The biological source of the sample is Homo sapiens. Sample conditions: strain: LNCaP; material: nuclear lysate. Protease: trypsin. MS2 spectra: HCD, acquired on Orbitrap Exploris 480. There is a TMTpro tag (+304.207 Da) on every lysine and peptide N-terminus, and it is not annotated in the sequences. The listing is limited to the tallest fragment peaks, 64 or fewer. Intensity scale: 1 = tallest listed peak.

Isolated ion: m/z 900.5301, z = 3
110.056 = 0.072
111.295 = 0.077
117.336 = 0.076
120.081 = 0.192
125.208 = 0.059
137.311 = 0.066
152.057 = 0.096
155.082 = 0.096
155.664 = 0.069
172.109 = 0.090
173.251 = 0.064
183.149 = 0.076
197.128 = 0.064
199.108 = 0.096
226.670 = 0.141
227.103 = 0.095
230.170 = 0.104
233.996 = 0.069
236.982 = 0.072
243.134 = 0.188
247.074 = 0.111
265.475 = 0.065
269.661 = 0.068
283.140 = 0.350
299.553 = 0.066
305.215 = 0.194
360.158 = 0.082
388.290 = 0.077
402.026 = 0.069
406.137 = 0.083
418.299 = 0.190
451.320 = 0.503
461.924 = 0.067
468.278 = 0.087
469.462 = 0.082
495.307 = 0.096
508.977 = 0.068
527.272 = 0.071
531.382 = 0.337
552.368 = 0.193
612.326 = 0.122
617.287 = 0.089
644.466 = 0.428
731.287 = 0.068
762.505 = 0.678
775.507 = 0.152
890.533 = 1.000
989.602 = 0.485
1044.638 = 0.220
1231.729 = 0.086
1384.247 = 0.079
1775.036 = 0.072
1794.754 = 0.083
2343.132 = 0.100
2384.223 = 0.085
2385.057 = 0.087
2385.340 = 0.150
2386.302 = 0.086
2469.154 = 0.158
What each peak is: y1 at 451.32 | y2 at 552.37 | y4 at 762.51 | y7 at 1044.64 | b1 at 418.30 | b2 at 531.38 | b3 at 644.47 | b4 at 775.51 | b5 at 890.53 | b6 at 989.60 | b8 at 1231.73 | int PG at 155.08 | int VP at 197.13 | int PE-CO at 199.11 | int PE at 227.10 | int IE at 243.13 | int MD at 247.07 | int PGQ at 283.14 | int IMD at 360.16 | cleaved tag at 305.22
Assignment: ILIMDVIEVVPEPGQPLTK (confident, 99%)
Share of listed intensity explained: 62%; Taxon: Homo sapiens